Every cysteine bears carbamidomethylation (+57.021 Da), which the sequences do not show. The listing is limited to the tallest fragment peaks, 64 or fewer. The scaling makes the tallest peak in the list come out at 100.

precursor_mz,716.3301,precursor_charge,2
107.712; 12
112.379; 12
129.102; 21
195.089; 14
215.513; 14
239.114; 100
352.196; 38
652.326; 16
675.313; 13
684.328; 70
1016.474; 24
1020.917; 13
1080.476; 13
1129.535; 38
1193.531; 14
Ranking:
1) THLGHEMM[Oxidation]GM[Oxidation]KK, probability 40%
2) THLGHEM[Oxidation]MGM[Oxidation]KK, probability 25%
3) THLGHEM[Oxidation]M[Oxidation]GMKK, probability 25%
The peaks do not settle the modification site.
From protein: Uncharacterized protein (A0A7M7TCF4) | Organism: Nasonia vitripennis
Annotation for the leading candidate: {"129.10": "y1-H2O", "239.11": "b2", "352.20": "b3", "675.31": "b6", "684.33": "precursor-CH4SO++", "1080.48": "y9", "1129.54": "y10-CH4SO", "1193.53": "y10"}

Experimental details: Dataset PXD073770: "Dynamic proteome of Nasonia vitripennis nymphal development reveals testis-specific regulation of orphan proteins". Origin (species): Nasonia vitripennis. The protease used was trypsin. Run on Q Exactive HF.